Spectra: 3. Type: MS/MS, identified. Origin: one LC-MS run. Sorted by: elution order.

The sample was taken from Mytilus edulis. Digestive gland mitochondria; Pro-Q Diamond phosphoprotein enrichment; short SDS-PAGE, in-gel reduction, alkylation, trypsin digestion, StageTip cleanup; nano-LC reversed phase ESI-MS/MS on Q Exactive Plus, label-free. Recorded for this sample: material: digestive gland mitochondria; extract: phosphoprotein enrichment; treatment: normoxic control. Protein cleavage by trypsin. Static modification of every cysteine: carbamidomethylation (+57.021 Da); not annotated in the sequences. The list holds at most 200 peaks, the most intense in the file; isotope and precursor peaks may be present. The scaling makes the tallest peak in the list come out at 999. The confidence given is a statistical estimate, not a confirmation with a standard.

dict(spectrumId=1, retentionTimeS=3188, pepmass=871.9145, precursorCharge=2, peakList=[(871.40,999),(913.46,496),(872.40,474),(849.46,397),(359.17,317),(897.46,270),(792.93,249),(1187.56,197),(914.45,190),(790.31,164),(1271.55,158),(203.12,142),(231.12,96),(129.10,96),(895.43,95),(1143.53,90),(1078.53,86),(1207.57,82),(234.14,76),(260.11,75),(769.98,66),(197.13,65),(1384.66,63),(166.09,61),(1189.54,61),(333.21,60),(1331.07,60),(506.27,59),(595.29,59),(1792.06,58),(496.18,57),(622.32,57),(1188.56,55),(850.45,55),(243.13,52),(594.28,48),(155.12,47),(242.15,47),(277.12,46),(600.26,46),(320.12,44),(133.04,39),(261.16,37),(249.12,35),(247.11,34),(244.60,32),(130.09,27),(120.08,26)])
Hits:
1) VMQLEGGDPGHTIM[Oxidation]NK, 0.90
Chemical formula: C72H119N21O25S2 | Share of listed intensity explained: 39% | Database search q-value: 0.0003
Peaks accounted for: 129.10 is y1-18, 130.09 is y1-17, 203.12 is a2, 231.12 is b2, 261.16 is y2, 359.17 is b3, 506.27 is internal PGHTI, 622.32 is y5, 849.46 is y8-64, 895.43 is y8-18, 913.46 is y8, 914.45 is y8+i, 1078.53 is y11-64, 1207.57 is y12-64, 1271.55 is y12, 1384.66 is y13

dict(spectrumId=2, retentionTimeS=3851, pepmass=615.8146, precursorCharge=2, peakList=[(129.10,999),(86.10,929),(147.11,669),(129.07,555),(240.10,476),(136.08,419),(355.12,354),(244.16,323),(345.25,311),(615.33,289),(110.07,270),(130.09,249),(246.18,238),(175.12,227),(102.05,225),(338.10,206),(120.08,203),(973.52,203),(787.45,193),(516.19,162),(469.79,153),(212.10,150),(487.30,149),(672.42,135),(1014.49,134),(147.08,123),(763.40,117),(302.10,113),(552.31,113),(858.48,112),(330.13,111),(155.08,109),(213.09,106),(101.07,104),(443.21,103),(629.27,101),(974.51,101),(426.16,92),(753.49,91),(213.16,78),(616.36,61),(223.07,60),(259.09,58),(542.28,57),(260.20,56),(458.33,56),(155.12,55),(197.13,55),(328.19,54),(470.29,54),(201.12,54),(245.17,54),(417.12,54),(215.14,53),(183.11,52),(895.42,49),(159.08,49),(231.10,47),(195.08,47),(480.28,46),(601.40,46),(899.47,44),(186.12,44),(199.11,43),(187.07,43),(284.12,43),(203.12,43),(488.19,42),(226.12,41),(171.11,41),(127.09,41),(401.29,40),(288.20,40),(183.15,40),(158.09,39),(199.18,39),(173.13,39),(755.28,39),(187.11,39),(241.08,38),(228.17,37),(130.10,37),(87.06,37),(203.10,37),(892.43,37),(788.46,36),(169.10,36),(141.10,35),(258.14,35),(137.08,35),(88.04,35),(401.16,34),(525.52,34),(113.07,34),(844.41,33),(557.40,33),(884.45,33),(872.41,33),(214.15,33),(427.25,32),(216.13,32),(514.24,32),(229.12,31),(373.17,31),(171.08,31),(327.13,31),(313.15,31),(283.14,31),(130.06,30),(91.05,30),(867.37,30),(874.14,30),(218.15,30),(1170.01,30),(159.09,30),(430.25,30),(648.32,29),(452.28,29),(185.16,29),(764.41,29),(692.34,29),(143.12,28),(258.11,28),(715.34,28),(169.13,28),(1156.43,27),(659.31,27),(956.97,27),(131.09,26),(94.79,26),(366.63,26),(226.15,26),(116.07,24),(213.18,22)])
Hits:
1) EQDADDVIVVK, 0.99
Chemical formula: C52H87N13O21 | Share of listed intensity explained: 47% | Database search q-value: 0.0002
Peaks accounted for: 86.10 is imm. L/I, 88.04 is imm. D, 101.07 is imm. Q, 102.05 is a1, 129.10 is y1-18, 130.09 is y1-17, 130.10 is y1-18+i, 131.09 is y1-17+i, 147.11 is y1, 228.17 is y2-18, 240.10 is b2-18, 241.08 is b2-17, 246.18 is y2, 258.11 is b2, 302.10 is internal DAD, 328.19 is internal DVI, 330.13 is internal DDV, 345.25 is y3, 355.12 is b3-18, 401.16 is internal ADDV, 417.12 is internal DADD, 426.16 is b4-18, 427.25 is internal DVIV, 443.21 is internal DDVI, 458.33 is y4, 542.28 is y10-18^2, 557.40 is y5, 672.42 is y6, 755.28 is b7-18, 787.45 is y7, 788.46 is y7+i, 858.48 is y8, 973.52 is y9, 974.51 is y9+i

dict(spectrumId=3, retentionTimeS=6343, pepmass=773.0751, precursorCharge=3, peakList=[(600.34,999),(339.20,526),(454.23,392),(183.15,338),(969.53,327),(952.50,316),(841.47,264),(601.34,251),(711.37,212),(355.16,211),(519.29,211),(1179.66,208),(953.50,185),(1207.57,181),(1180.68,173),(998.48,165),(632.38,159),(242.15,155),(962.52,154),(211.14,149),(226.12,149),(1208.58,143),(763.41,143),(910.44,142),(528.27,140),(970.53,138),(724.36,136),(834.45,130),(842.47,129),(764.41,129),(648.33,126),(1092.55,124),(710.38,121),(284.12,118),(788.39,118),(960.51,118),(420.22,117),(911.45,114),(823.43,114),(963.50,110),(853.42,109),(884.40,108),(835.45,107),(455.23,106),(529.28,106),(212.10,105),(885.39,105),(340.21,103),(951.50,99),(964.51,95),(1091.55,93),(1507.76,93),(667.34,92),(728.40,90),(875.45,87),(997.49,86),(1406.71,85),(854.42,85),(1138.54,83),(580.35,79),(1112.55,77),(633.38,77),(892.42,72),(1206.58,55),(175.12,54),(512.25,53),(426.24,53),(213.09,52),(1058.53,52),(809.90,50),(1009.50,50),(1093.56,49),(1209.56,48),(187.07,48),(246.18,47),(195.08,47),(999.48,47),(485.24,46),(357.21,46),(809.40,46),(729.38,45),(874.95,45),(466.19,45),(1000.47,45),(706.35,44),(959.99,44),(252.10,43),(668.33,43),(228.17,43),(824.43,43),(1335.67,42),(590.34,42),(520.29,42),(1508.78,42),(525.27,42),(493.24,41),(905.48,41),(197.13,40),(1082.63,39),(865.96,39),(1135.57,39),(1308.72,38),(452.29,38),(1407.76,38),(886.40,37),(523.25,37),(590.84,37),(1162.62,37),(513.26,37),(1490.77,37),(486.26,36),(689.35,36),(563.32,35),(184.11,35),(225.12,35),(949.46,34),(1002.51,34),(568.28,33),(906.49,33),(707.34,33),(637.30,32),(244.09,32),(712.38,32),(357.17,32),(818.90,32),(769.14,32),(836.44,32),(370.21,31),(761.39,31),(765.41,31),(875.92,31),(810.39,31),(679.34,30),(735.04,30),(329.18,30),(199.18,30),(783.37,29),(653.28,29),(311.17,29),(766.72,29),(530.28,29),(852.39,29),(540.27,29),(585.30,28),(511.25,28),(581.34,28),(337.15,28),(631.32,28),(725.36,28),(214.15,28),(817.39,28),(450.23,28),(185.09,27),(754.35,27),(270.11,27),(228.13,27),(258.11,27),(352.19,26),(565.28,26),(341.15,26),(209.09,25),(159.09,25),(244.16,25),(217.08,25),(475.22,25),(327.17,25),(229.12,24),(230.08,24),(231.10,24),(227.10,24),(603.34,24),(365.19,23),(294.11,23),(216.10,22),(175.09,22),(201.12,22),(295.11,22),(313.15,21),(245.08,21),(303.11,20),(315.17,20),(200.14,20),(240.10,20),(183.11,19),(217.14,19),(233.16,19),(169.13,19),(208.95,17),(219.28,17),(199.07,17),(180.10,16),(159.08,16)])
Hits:
1) DAPLQDGGVGVEPIQLQPQEVK, 0.99
Chemical formula: C101H165N27O35 | Share of listed intensity explained: 41% | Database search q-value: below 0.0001
Peaks accounted for: 159.08 is a2, 187.07 is b2, 228.17 is y2-18, 230.08 is internal DGG, 246.18 is y2, 284.12 is b3, 337.15 is internal PQE-18, 339.20 is internal PLQ, 340.21 is internal PLQ+i, 355.16 is internal PQE, 357.17 is internal LQD, 357.21 is y3-18, 370.21 is internal QLQ, 452.29 is internal PIQL, 454.23 is internal PLQD, 455.23 is internal PLQD+i, 486.26 is y4-17, 511.25 is internal PLQDG, 525.27 is b5, 580.35 is internal PIQLQ, 581.34 is y10-18^2, 590.34 is y10^2, 590.84 is y10^2+i, 600.34 is y5, 601.34 is y5+i, 710.38 is y6-18, 711.37 is y6-17, 712.38 is y6-17+i, 728.40 is y6, 754.35 is b8, 841.47 is y7, 853.42 is b9, 854.42 is b9+i, 892.42 is b10-18, 910.44 is b10, 952.50 is y8-17, 953.50 is y8-17+i, 969.53 is y8, 1009.50 is b11, 1082.63 is y9, 1138.54 is b12, 1179.66 is y10, 1180.68 is y10+i, 1308.72 is y11, 1407.76 is y12